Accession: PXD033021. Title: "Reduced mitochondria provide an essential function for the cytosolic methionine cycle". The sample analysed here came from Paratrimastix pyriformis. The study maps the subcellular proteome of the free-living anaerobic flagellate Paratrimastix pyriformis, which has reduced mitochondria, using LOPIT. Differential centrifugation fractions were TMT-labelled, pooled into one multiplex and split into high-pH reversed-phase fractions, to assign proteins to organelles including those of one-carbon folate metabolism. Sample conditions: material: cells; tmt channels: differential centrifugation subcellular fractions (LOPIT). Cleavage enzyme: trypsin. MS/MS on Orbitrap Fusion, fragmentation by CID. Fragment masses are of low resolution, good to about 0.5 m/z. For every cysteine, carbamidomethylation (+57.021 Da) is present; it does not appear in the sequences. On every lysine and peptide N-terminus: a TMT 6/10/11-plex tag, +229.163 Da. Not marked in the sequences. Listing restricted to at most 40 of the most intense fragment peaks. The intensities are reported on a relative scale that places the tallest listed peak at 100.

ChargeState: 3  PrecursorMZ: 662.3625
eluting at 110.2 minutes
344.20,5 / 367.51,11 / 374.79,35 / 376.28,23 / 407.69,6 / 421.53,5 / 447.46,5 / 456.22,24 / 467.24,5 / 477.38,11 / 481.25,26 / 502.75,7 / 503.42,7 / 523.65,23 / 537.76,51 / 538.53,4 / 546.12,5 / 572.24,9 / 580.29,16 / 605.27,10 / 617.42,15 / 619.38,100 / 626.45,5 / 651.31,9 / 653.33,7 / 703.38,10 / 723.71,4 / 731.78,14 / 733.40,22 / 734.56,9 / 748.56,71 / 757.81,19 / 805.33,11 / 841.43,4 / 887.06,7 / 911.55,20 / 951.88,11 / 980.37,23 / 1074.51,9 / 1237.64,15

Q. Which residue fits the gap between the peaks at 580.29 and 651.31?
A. Delta = 71.02; match: alanine (A) (residue mass 71.04).

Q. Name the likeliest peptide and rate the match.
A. FHDANFIYPAGFK
Reliability: 0.99

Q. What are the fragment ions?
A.
374.79: y(5)^2
376.28: y(1)
407.69: b(5)^2
447.46: y(6)-18^2
456.22: y(6)^2
481.25: b(6)^2
537.76: b(7)^2
580.29: y(3)
619.38: b(8)^2
651.31: y(4)
703.38: b(10)^2
731.78: b(11)^2
748.56: y(5)
805.33: b(12)^2 or y(12)^2
911.55: y(6)
1074.51: b(7)
1237.64: b(8)

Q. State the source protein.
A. F/Y-rich N-terminus family protein (PAPYR_6236, A0ABQ8UIT3), residues 28 to 40.

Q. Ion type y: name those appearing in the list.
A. y1, y3, y4, y5 and y6.